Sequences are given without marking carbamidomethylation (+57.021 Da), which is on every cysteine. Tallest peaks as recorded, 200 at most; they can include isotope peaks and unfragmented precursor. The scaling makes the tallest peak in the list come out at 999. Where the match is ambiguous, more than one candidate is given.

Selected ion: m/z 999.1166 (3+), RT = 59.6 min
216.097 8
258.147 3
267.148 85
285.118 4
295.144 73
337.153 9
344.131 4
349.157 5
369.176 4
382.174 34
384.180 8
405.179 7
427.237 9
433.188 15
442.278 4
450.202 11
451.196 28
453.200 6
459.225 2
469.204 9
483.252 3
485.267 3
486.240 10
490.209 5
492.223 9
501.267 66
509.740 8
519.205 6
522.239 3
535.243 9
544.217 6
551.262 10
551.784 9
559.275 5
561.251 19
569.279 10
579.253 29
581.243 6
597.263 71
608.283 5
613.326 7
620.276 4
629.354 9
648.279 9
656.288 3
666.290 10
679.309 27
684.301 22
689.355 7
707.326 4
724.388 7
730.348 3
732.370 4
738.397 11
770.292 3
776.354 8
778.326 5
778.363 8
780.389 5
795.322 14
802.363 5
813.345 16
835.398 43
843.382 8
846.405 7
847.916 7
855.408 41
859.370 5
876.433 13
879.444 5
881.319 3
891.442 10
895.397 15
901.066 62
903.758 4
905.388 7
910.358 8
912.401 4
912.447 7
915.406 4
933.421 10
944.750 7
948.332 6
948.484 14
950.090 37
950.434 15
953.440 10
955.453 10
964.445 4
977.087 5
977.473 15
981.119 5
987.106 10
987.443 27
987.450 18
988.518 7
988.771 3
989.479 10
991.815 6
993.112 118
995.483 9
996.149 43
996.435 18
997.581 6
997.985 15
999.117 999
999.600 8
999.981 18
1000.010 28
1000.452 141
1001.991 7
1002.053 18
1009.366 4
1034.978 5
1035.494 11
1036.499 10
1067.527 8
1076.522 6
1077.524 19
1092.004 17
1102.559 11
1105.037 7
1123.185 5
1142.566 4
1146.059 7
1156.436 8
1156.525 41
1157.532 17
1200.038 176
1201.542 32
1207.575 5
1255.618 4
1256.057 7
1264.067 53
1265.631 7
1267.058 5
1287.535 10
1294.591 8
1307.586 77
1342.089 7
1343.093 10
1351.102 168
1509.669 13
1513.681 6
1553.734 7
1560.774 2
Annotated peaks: 501.267 y4, 629.354 y5, 1102.559 y9, 551.784 y9 2+, 1265.631 y10, 1509.669 y12, 855.408 y14 2+, 977.473 y16 2+, 1034.978 y17 2+, 1092.004 y18 2+, 1156.525 y19 2+, 1200.038 y20 2+, 1264.067 y21 2+, 1307.586 y22 2+, 1351.102 y23 2+, 901.066 y23 3+, 950.090 y24 3+, 295.144 b2, 382.174 b3, 469.204 b4, 597.263 b5, 684.301 b6, 813.345 b7, 258.147 y2-NH3, 483.252 y4-H2O, 846.405 y14-H2O 2+, 1342.089 y23-H2O 2+, 451.196 b4-H2O, 579.253 b5-H2O, 666.290 b6-H2O, 795.322 b7-H2O, 910.358 b8-NH3, 1156.436 b10-NH3, 267.148 a2, 993.112 precursor-H2O 3+, 999.117 precursor 3+, 216.097 int SQ, 450.202 int FSSQ, 486.240 int MKPE
Candidates, best first:
1. FFSSQSENDMISLDEYVENMKPEQK: 99%
Modified residues: none; Calculated mass: 2994.3263 Da; Precursor error: +0.6 ppm; Backbone bonds with an ion: 15 of 24; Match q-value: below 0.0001; Stretches of unproven order: M10-I11, S12-L13, D14-E15, V17-M20, P22-K25

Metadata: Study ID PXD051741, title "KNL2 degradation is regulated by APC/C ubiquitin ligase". Sample origin: Arabidopsis thaliana. Sample details: extract: IgG bead affinity purification, in-gel tryptic digest. The peptides come from proteins digested with trypsin. Instrument = maXis.